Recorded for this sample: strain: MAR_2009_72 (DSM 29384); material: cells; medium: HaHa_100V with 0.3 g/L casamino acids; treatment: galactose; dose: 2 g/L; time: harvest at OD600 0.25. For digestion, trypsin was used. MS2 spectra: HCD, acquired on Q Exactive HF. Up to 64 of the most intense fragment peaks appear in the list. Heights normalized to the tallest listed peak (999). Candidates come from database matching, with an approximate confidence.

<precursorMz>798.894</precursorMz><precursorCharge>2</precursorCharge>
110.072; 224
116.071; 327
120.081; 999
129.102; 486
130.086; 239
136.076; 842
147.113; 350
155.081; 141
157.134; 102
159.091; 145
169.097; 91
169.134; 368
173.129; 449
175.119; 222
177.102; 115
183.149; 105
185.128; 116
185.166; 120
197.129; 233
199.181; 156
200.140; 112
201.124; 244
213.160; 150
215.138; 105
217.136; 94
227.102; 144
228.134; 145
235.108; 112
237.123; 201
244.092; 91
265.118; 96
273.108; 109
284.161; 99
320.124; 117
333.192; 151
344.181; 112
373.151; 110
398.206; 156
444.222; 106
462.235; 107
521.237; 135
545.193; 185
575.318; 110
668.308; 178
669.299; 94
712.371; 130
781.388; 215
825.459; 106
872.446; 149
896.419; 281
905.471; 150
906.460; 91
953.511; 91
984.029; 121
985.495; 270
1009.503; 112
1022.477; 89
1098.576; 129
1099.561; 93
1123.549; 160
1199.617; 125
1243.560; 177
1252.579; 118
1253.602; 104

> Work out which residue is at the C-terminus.
Residue: lysine (K).

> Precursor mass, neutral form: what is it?
1595.773 Da, which is the difference m/z − 1.00728 multiplied by 2.

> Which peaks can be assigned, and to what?
y1 +K (147.113); y2 +W (333.192); y3 +E (462.235); y4 +I (575.318); y5 +H (712.371); y6 +L (825.459); y7 +Q (953.511); b3 +[-17.0265]-QNF (373.151); b5 +GD (545.193); b9 (1022.477); y1-H2O (129.102); y1-NH3 (130.086); y3-H2O (444.222); int. FGD (320.124); imm H (110.072); imm F (120.081); imm W (159.091)

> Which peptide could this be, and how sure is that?
1) [-17.0265]-QNFGDVQLHIEWK, probability 99%

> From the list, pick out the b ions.
b3, b5 and b9.

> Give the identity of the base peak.
Ion imm F is the peak at m/z 120.081: the immonium ion of phenylalanine.

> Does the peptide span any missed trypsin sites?
Missed sites: 0.

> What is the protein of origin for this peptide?
3-keto-alpha-glucoside-1,2-lyase/3-keto-2-hydroxy-glucal hydratase domain-containing protein (SAMN05192545_3199, A0ABY0UVX5, Maribacter dokdonensis), residues 120 to 132 (other genes whose proteins hold it: 1).